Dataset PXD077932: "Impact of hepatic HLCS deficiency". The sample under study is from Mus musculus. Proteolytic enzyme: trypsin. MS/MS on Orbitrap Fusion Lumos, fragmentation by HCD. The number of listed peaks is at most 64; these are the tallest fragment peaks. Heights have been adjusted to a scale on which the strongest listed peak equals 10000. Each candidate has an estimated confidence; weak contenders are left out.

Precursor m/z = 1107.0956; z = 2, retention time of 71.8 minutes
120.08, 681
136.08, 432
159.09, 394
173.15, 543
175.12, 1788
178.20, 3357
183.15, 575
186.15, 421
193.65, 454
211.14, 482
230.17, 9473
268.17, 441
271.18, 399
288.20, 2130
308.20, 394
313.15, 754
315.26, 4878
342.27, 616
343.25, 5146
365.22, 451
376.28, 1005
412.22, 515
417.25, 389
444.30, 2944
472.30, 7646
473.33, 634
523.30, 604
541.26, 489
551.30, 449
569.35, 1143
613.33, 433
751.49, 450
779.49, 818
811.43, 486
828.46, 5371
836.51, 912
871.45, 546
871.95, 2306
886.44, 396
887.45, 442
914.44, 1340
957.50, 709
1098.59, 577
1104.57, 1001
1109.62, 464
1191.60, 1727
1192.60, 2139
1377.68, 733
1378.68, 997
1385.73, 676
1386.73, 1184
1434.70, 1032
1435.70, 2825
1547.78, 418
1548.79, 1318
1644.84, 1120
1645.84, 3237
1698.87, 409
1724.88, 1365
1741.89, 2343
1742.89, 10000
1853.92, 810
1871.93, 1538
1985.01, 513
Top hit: [TMT6plex]-IEPPLGWSFEPTNVELR
Estimated confidence: 0.99
Other possibilities: n/a
Mods: a TMT 6/10/11-plex tag on the N-terminus
Calculated monoisotopic mass: 2212.1731 Da
Mass error: +1.6 ppm
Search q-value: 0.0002
Protein: BOS complex subunit NOMO1 (Nomo1, Q6GQT9)
Matched peaks: y1 +R at 175.12, y2 +L at 288.20, y3 +E at 417.25, y7 at 828.46, y8 +E at 957.50, y9 +F at 1104.57, y10 +S at 1191.60, y11 +W at 1377.68, y12 +G at 1434.70, y13 +L at 1547.78, y14 +P at 1644.84, y15 +P at 1741.89, y15 2+ at 871.45, b1 +[TMT6plex]-I at 343.25, b2 +E at 472.30, b3 +P at 569.35, b5 +PL at 779.49, b6 +G at 836.51, b8 +WS at 1109.62, b10 +FE at 1385.73, y2-NH3 at 271.18, y5-NH3 at 613.33, y7-NH3 at 811.43, y15-NH3 at 1724.88, a1 at 315.26, a2 at 444.30, a5 at 751.49, internal PL-CO at 183.15, internal PL at 211.14, internal PLG at 268.17, internal PPL at 308.20, internal PTN at 313.15, internal PPLG at 365.22, internal PTNV at 412.22, internal PTNVE at 541.26, internal PPLGW at 551.30, immonium F at 120.08, immonium W at 159.09, whole tag at 230.17, y10 isotope at 1192.60, y11 isotope at 1378.68